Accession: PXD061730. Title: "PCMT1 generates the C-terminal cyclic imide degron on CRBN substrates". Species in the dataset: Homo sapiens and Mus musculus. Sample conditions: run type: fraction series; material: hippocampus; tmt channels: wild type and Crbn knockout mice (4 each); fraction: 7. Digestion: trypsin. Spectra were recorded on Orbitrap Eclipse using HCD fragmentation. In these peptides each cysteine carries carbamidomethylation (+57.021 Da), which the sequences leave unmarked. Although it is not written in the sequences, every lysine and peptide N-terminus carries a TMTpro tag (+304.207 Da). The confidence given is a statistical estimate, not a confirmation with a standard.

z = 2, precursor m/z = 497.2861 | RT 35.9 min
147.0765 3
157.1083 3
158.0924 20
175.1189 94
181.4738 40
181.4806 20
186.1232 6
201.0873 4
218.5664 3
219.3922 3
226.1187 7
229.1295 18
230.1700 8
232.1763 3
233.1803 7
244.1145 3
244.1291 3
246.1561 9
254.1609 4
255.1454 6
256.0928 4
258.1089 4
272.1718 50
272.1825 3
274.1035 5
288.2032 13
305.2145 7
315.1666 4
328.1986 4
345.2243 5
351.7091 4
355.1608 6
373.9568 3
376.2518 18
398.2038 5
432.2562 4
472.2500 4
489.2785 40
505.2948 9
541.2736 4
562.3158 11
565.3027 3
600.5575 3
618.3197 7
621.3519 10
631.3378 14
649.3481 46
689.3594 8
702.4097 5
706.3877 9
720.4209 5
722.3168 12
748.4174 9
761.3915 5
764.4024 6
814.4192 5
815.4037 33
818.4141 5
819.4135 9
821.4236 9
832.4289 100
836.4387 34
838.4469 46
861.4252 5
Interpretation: AEGSVAR
Conf.: 0.99
Not ruled out: none
Molecular formula: C35[13C]7H73N11[15N]2O14; Precursor mass error: +0.1 ppm; Cleavages seen: 6 of 6; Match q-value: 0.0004; Precursor neutral mass: 992.558 Da
Interpreted peaks: {"157.1083": "y1-H2O", "158.0924": "y1-NH3", "175.1189": "y1", "226.1187": "int(GSV-H2O)", "229.1295": "y2-NH3", "244.1291": "int(GSV)", "246.1561": "y2", "256.0928": "int(EGS-H2O)", "274.1035": "int(EGS)", "305.2145": "intact tag", "315.1666": "int(GSVA)", "328.1986": "y3-NH3", "345.2243": "y3", "376.2518": "b1", "432.2562": "y4", "472.2500": "y5-NH3", "489.2785": "y5", "505.2948": "b2", "562.3158": "b3", "618.3197": "y6", "621.3519": "a4", "631.3378": "b4-H2O", "649.3481": "b4", "720.4209": "a5", "748.4174": "b5"}